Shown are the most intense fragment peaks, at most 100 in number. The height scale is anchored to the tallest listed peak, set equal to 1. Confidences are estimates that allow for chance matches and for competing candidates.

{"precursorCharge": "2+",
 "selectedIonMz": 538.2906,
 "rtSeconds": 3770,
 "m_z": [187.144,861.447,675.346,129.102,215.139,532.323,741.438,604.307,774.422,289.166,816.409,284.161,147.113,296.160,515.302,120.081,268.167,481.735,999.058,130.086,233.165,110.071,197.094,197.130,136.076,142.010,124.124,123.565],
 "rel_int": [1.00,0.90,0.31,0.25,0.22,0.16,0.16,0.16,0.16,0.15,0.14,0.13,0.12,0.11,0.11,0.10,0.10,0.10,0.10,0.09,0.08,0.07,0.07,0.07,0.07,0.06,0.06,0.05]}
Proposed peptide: TISVATVDGGR
Reliability: 99%
Modifications: none
Monoisotopic mass: 1074.5669 Da
Explained intensity: 61%
Backbone bonds with an ion: 5 of 10
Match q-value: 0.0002
From protein: Low-density lipoprotein receptor-related protein 8 (LRP8, Q14114)
Species: Homo sapiens
Measured neutral mass: 1074.567 Da
Order not fixed by the main ion series: T1-I2, T6-D8, G9-R11
Interpreted peaks: a2 (187.144); b2-H2O (197.130); b2 (215.139); b3-H2O (284.161); y3 (289.166); y6 (604.307); y7 (675.346); y8 (774.422); y9 (861.447)

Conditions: The biological source of the sample is Homo sapiens. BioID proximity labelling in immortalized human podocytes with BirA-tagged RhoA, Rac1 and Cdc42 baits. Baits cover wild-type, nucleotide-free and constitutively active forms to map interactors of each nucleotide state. Recorded for this sample: material: immortalized podocytes, streptavidin pulldown. The protease used was trypsin. These spectra were measured on Orbitrap Fusion.